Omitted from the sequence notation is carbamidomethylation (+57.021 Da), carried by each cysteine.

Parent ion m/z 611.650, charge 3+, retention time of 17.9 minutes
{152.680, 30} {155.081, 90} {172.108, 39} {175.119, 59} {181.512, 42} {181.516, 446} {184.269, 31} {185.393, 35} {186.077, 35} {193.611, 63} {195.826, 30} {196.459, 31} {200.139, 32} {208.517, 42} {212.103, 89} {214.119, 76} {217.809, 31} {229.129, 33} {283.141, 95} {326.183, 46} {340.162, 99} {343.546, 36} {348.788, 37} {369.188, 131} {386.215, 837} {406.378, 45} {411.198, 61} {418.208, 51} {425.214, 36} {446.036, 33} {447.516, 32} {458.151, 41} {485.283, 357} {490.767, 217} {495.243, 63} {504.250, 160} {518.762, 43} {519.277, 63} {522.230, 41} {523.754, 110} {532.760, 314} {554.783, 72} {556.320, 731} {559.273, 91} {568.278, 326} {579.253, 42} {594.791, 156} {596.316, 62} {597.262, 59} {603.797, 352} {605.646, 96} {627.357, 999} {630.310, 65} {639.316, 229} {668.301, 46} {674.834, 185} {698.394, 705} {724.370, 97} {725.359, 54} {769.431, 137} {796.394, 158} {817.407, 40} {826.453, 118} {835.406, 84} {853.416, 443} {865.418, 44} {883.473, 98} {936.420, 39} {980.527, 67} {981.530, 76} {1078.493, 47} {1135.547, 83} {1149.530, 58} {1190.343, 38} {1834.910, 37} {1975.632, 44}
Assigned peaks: 175.119 y1 | 386.215 y4 | 193.611 y4++ | 485.283 y5 | 556.320 y6 | 627.357 y7 | 698.394 y8 | 769.431 y9 | 826.453 y10 | 883.473 y11 | 980.527 y12 | 490.767 y12++ | 519.277 y13++ | 817.407 y21++ | 200.139 b2 | 596.316 b8 | 725.359 b9 | 796.394 b10 | 853.416 b11 | 504.250 b13++ | 532.760 b14++ | 1135.547 b15 | 568.278 b15++ | 603.797 b16++ | 639.316 b17++ | 674.834 b18++ | 724.370 b19++ | 369.188 y4-NH3 | 835.406 b11-H2O | 418.208 b11-H2O++ | 495.243 b13-H2O++ | 523.754 b14-H2O++ | 559.273 b15-H2O++ | 594.791 b16-H2O++ | 630.310 b17-H2O++ | 605.646 parent-H2O+++ | 155.081 internal-GP | 212.103 internal-GPG | 214.119 internal-AAA | 283.141 internal-AGPG | 340.162 internal-PGGGA | 425.214 internal-PGGAAA | 981.530 y12 13C
Candidate: KAGPGGGAEAGPGGAAAAVPGGR
P(correct): 99%
Chemical formula: C76H125N27O26; Calculated monoisotopic mass: 1831.9289 Da; Share of listed intensity explained: 83%; Backbone bonds with an ion: 14 of 22; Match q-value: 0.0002; Source protein: Uncharacterized protein (CHLRE_05g234640v5, A0A2K3DSM6); Neutral mass: 1831.928 Da; Residues the ladder does not order: K1-A2, G3-A8, P20-G22

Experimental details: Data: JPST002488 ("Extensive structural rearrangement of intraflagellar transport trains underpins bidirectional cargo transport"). Sample source (organism): Chlamydomonas reinhardtii. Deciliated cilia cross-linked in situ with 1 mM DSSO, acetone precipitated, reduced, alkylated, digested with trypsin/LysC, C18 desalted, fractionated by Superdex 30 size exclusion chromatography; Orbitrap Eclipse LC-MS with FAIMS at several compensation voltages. Conditions of this sample: strain: CC-4422 (dhc1b-3, mt+); genotype: dhc1b-3 temperature-sensitive dynein-2 heavy chain mutant; material: cilia; treatment: 34 °C for 10 hours, in situ DSSO cross-linking; medium: Tris-acetate-phosphate (TAP); extract: DSSO cross-linked peptides, size exclusion chromatography fraction; fraction: SEC C4. The digesting enzyme was trypsin. Data acquired on Orbitrap Eclipse.